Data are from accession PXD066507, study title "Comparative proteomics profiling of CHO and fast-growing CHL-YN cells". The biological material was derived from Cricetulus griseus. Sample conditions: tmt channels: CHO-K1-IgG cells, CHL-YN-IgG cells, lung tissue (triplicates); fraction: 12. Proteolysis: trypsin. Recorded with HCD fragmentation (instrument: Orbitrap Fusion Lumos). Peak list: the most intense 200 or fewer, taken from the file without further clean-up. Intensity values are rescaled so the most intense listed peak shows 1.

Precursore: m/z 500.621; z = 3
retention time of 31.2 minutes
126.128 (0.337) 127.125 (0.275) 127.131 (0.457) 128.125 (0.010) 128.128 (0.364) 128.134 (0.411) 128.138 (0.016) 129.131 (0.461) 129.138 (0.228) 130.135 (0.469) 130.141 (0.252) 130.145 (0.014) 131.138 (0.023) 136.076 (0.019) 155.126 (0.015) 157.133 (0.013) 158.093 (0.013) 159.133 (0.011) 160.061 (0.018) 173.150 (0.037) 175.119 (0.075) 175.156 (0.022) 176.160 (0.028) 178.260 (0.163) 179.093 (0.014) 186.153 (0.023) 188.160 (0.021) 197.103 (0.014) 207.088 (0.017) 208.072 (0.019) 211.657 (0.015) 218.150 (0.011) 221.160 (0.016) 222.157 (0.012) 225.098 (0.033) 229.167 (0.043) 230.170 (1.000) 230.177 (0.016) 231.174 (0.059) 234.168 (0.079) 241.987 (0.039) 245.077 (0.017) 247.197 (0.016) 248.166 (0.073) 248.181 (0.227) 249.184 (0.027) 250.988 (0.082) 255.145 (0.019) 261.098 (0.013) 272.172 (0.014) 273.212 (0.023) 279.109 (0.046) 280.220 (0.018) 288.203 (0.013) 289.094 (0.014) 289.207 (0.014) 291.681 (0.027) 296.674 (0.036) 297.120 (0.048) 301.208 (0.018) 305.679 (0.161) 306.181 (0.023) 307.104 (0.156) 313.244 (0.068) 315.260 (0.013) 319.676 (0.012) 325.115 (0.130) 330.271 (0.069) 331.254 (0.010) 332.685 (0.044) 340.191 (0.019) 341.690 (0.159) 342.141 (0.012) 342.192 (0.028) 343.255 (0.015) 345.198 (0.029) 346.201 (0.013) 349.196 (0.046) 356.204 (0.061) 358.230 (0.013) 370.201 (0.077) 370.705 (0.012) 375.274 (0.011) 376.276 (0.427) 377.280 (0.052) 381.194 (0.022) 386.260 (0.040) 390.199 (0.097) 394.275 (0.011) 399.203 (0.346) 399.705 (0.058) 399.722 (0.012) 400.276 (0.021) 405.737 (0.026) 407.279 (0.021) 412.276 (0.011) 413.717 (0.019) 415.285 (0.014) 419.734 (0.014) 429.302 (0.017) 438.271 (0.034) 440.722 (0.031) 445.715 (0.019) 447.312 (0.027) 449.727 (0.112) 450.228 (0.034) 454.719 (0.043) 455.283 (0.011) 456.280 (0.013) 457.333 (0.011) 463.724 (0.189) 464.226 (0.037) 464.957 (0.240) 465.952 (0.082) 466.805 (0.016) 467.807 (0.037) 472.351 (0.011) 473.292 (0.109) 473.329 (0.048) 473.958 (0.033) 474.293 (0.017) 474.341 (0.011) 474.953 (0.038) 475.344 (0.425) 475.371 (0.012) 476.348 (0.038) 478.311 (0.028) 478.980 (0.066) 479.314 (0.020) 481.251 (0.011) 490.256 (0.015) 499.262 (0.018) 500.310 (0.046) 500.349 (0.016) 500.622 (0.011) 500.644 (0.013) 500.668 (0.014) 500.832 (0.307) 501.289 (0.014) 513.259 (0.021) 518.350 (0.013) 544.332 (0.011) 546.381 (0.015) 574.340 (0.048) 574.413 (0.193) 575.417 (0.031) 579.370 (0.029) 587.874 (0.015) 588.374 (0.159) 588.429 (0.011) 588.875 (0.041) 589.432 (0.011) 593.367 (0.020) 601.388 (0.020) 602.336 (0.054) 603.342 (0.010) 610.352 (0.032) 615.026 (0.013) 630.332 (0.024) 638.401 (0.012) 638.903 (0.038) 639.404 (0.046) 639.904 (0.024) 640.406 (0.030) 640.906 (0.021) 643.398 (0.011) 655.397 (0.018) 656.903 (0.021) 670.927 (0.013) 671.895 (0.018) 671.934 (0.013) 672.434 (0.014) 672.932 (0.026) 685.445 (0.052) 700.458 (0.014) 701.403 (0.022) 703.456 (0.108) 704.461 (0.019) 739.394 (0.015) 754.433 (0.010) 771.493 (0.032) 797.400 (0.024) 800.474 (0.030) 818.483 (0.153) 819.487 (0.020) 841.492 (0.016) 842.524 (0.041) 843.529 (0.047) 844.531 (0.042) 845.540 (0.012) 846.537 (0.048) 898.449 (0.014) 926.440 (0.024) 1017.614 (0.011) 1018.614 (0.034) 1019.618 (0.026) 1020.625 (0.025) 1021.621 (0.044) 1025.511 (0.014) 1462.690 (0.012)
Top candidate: [+229.1629]-SHK[+100.0160]DEVVK[+229.1629] 90%
Calculated mass: 1498.8397 Da
Cleavages seen: 5 of 7
Measured neutral mass: 1498.841 Da
Interpreted peaks: tag reporter (126.13), tag reporter (127.13), tag reporter (127.13), tag reporter (128.13), tag reporter (128.13), tag reporter (128.13), tag reporter (128.14), tag reporter (129.13), tag reporter (129.14), tag reporter (130.14), tag reporter (130.14), tag reporter (130.15), tag reporter (131.14), cleaved tag (230.17), cleaved tag M+1 (231.17), a1 (289.21), b3-H2O^2 (332.69), b3^2 (341.69), b3^2 M+1 (342.19), y1 (376.28), y1 M+1 (377.28), b4-H2O^2 (390.20), b4^2 (399.20), b4^2 M+1 (399.71), b5-H2O^2 (454.72), y2-H2O (457.33), b5^2 (463.72), b5^2 M+1 (464.23), y2 (475.34), y2 M+1 (476.35), p^3 (500.62), b6^2 (513.26), y3 (574.41), y3 M+1 (575.42), y4-H2O (685.45), y4 (703.46), y4 M+1 (704.46), b4 (797.40), y5-H2O (800.47), y5 (818.48), y5 M+1 (819.49), a5 (898.45), b5 (926.44), b6 (1025.51)